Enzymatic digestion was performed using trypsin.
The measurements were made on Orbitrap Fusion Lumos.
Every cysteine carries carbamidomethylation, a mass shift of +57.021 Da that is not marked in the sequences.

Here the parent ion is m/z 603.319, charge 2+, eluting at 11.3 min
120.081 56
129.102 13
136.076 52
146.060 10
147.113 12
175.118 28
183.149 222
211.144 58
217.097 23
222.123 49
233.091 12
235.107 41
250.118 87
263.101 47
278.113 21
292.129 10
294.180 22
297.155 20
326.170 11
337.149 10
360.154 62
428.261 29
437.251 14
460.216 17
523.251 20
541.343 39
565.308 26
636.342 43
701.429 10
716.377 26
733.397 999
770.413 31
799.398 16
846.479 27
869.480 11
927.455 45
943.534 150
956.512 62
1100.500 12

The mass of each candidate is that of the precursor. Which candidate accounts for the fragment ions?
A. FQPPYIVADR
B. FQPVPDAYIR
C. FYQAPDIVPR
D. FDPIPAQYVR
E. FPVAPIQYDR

D - FDPIPAQYVR. Matched b and y fragment ions: 1 for A, 1 for B, 1 for C, 9 for D and 1 for E.

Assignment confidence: 0.99
Fragment annotation:
175.118  y1
437.251  y3
565.308  y4
636.342  y5
733.397  y6
846.479  y7
943.534  y8
263.101  b2
360.154  b3
716.377  y6-NH3
235.107  a2
183.149  int(PI-CO)
211.144  int(PI)
292.129  int(QY)
297.155  int(PAQ)
326.170  int(DPI)
460.216  int(PAQY)
120.081  Imm-F
136.076  Imm-Y